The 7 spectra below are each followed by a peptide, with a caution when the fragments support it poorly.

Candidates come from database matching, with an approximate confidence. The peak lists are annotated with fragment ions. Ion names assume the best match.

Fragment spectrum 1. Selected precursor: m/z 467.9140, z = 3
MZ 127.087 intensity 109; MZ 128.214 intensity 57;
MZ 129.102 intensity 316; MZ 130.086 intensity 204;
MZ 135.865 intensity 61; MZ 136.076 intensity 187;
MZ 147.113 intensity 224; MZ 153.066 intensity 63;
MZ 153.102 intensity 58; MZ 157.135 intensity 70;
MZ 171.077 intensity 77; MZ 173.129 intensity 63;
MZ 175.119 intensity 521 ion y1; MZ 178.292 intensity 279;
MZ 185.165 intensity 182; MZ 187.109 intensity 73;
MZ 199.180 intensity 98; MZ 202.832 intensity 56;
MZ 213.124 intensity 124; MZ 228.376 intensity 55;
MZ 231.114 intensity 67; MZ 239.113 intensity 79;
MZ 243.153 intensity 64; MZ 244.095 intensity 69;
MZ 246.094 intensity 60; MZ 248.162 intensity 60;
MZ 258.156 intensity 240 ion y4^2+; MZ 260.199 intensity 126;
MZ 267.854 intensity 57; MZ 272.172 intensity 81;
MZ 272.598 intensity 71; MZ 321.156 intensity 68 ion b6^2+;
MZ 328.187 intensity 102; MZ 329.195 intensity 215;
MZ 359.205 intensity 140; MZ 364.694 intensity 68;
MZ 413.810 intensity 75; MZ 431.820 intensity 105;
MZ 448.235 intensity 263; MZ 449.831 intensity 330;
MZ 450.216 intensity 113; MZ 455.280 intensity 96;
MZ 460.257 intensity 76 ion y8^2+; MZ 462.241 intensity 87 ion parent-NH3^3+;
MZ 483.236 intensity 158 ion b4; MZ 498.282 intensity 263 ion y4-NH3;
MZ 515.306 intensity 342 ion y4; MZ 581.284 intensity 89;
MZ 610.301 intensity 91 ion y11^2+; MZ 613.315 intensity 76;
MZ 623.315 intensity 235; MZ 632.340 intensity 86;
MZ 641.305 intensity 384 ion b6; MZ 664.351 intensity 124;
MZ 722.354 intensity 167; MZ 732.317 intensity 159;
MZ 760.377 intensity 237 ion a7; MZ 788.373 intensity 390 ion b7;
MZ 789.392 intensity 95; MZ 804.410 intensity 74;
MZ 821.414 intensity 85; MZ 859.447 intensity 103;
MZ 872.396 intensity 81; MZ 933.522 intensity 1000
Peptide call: (+26)-RGNEASFVPSRR [very weak]
Measured neutral mass: 1400.720 Da

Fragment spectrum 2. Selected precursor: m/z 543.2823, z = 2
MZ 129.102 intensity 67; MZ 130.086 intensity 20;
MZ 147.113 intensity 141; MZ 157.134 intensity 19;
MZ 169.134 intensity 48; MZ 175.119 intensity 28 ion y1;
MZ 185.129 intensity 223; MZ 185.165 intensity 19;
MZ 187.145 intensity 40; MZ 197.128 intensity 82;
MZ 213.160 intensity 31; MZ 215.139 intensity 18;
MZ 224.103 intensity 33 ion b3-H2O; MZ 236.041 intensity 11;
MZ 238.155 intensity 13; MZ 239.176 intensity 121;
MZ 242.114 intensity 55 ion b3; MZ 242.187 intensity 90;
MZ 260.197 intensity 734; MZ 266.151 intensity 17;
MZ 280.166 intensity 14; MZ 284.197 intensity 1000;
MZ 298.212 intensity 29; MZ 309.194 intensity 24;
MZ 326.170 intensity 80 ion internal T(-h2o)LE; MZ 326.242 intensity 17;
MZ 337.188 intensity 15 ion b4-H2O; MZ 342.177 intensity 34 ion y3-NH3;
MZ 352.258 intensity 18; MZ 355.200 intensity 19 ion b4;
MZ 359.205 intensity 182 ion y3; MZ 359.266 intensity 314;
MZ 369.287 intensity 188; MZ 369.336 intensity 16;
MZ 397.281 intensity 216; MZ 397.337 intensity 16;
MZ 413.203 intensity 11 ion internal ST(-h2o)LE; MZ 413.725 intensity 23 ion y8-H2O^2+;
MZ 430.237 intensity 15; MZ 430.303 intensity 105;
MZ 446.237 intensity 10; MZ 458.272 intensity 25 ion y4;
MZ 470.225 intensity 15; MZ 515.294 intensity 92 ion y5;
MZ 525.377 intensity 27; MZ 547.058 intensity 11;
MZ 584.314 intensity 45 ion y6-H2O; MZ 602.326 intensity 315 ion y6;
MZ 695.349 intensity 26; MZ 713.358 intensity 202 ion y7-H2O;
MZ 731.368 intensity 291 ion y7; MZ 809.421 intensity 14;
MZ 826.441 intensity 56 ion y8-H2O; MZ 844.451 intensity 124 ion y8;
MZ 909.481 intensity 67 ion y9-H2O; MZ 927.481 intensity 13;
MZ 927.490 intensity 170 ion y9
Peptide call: AST(-h2o)LESGVPSR [strong]
Calculated mass: 1084.5513 Da; Measured neutral mass: 1084.550 Da; Order not fixed by the main ion series: A1-S2, P9-S10

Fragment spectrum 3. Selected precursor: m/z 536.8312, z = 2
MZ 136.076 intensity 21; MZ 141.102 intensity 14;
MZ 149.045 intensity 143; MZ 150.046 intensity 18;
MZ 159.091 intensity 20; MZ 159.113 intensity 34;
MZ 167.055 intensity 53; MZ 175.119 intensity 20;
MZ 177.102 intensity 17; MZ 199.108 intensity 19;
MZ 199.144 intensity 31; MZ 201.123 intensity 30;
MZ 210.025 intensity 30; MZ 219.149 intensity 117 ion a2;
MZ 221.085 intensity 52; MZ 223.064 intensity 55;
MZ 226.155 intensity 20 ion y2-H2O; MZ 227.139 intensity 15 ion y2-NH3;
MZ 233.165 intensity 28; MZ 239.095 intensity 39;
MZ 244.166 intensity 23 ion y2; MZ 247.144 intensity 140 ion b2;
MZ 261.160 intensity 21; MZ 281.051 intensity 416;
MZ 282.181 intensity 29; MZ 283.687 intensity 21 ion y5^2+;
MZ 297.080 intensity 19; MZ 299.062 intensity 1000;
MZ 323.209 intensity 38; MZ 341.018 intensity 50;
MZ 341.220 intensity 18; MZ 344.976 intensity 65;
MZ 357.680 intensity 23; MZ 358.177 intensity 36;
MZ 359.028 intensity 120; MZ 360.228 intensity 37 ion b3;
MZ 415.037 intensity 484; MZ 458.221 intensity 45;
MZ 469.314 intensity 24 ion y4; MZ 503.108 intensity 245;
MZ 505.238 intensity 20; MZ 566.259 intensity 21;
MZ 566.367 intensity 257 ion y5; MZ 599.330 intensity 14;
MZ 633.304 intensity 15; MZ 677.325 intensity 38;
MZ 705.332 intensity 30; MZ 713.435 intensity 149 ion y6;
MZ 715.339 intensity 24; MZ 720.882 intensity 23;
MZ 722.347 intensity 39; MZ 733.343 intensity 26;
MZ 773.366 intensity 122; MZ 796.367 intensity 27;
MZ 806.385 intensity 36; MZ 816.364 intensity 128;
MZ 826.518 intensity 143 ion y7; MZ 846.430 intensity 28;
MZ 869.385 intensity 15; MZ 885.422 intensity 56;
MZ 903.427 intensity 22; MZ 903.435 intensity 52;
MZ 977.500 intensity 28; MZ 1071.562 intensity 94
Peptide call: VFIFPPKPK [weak]; VFLFPPKPK [weak]
Measured neutral mass: 1071.648 Da

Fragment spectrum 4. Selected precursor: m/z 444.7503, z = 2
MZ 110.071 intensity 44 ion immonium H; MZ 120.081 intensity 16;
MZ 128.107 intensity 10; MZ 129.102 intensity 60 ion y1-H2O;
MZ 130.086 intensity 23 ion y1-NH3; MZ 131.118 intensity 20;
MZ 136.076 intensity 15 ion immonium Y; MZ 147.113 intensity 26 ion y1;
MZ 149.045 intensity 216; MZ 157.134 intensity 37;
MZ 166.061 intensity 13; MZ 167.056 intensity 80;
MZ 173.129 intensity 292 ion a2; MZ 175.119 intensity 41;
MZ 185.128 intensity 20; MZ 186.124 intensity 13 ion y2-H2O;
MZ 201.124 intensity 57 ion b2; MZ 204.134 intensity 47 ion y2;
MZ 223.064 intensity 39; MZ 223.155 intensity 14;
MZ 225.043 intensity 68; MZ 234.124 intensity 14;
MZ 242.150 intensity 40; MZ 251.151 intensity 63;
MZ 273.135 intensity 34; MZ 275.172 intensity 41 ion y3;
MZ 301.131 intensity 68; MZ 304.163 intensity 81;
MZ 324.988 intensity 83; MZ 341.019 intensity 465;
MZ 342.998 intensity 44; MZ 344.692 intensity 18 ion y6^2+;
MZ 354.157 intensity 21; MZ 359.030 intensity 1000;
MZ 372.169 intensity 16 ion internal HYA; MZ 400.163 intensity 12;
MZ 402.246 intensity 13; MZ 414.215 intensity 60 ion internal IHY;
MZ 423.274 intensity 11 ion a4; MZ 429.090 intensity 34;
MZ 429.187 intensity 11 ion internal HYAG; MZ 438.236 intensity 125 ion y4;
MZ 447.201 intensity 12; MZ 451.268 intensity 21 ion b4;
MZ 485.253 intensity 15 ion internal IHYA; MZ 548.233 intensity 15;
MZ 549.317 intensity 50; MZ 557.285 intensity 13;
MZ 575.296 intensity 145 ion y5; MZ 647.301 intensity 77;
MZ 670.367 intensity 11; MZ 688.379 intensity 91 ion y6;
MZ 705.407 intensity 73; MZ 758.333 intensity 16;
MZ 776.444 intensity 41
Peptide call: SIIHYAGK [very strong]
Calculated mass: 887.4865 Da; Measured neutral mass: 887.486 Da; Order not fixed by the main ion series: S1-I2

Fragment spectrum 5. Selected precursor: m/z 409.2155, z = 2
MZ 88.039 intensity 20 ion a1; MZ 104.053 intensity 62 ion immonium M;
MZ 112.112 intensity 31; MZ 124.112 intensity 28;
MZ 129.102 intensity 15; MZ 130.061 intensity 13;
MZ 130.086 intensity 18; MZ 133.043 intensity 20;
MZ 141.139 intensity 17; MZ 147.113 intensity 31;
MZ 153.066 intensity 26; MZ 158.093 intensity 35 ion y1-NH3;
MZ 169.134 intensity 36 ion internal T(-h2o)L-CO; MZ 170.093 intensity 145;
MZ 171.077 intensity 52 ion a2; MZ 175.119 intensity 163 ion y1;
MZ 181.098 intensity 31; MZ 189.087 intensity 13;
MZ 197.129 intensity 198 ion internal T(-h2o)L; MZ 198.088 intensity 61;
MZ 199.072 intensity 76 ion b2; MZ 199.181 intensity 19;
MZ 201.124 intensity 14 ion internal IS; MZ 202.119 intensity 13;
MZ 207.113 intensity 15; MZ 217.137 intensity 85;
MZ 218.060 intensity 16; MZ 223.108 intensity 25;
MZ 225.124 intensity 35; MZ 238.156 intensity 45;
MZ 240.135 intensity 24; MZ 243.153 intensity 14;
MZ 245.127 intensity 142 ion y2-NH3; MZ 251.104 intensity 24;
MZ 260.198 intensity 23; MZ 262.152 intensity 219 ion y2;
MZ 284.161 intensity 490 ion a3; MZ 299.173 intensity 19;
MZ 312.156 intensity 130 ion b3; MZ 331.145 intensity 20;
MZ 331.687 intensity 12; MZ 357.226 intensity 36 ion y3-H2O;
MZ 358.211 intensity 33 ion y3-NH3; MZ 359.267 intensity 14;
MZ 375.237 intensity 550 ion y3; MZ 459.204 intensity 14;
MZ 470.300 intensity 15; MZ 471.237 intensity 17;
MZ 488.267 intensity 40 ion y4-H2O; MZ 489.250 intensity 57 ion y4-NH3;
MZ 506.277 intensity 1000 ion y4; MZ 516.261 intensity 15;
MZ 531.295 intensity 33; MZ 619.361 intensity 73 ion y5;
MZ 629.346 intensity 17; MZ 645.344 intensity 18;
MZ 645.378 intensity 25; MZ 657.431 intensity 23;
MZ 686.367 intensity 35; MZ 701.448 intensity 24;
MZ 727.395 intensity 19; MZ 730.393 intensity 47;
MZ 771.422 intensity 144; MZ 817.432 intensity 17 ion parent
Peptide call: DT(-h2o)LMISR [weak]; D(-h2o)TLMISR [weak]
Measured neutral mass: 816.416 Da

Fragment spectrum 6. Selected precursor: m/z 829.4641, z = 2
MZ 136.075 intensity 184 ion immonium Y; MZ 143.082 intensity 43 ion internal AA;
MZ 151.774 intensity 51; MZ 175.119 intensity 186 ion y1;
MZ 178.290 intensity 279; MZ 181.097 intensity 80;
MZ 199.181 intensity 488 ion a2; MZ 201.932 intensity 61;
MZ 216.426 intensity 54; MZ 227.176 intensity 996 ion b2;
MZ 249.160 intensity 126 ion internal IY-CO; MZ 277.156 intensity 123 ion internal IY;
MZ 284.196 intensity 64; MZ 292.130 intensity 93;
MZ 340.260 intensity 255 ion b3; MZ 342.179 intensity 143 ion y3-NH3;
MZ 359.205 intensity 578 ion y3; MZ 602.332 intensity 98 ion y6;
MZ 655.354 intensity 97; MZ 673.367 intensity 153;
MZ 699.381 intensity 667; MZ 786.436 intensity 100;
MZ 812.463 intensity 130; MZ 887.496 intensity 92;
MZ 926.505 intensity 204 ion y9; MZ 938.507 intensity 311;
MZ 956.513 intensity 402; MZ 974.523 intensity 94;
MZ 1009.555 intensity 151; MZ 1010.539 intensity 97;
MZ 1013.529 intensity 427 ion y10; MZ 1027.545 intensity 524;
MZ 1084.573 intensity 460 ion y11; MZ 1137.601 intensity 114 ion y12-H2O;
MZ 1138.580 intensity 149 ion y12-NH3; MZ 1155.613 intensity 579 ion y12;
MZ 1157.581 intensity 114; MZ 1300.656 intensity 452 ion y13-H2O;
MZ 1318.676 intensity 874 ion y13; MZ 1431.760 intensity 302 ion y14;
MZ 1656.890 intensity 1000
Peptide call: LLIYAAST(-h2o)LQSGVPSR [moderate]; LLIYAASTLQS(-h2o)GVPSR [very weak]
Measured neutral mass: 1656.914 Da

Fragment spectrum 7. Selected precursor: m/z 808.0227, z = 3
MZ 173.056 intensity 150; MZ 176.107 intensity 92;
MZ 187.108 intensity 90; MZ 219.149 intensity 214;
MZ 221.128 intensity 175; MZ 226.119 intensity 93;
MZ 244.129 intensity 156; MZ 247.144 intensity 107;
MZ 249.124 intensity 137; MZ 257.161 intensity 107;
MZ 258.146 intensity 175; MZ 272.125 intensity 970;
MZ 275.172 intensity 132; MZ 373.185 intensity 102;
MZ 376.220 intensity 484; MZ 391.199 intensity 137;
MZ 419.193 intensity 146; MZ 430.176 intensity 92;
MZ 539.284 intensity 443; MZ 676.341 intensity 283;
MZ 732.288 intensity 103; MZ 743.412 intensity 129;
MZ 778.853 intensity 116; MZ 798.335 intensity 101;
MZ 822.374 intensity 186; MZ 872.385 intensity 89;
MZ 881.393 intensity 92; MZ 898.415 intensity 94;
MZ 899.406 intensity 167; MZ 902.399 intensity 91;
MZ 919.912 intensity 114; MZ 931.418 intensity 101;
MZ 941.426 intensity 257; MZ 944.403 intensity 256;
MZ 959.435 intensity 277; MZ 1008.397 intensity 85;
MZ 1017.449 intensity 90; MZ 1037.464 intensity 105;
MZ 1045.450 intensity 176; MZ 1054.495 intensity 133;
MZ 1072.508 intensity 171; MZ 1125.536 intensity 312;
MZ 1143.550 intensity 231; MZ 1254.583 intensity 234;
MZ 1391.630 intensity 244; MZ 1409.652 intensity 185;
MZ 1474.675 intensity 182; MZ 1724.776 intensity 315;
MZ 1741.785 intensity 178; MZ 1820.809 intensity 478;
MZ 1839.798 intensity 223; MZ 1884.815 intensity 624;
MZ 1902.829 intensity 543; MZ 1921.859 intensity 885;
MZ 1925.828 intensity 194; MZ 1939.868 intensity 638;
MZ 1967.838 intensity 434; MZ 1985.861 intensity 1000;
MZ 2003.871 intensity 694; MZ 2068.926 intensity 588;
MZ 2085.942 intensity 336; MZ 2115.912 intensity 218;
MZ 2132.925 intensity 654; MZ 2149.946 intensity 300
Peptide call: none found
Measured neutral mass: 2421.046 Da

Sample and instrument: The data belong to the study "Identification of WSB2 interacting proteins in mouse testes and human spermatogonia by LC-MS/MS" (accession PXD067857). Organisms in this study: Homo sapiens and Mus musculus. Cleavage enzyme: trypsin. Mass spectrometer used: Orbitrap Fusion Lumos. Fragment peaks have been charge-reduced to 1+ wherever their charge could be determined.